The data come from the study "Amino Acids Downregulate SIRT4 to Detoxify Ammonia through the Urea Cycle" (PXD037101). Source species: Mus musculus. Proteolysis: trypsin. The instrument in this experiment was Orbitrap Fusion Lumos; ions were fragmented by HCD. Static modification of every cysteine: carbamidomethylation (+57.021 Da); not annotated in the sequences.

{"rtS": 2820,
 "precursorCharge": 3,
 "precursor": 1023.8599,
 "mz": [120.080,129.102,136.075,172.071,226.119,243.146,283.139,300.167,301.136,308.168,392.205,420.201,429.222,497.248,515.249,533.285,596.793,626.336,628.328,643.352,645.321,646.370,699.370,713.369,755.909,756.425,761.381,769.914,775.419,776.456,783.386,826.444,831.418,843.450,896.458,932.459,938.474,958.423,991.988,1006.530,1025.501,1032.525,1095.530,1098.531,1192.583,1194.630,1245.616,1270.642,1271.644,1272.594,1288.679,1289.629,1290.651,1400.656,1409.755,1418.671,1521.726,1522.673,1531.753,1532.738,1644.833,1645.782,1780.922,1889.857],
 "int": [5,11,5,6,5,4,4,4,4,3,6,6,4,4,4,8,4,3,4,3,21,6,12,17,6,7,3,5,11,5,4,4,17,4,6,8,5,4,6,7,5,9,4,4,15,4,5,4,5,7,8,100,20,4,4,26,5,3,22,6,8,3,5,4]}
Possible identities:
* KNWTLLSYPGAGHLIEPPYTPLCQASR, probability 99%
PTMs: only the fixed ones
Formula: C140H213N37O39S
Precursor mass error: +1.2 ppm
Protein match: Bile acid-CoA:amino acid N-acyltransferase (Baat, Q91X34)
Species: Mus musculus
Observed mass: 3068.558 Da
Order not shown by the fragments: K1-N2, L6-Y8, P9-G12, P21-R27
Annotation: 1289.629 y11, 1418.671 y12, 1531.753 y13, 645.321 y11 2+, 831.418 y7, 713.369 b13 2+, 1192.583 y10, 1032.525 y19 2+, 1644.833 y14, 1288.679 b12, 533.285 int(PGAGHL), 932.459 y8, 1006.530 b8, 1272.594 y11-NH3, 420.201 int(PGAGH), 1271.644 b12-NH3, 1780.922 b16, 226.119 b2-NH3, 769.914 b14 2+, 136.075 immonium Y, 1095.530 y9, 243.146 b2, 596.793 y10 2+, 1400.656 y12-H2O, 283.139 int(PGAG), 1270.642 y23 2+, 429.222 b3, 826.444 b15 2+, 761.381 b14-NH3 2+, 643.352 b5, 626.336 b5-NH3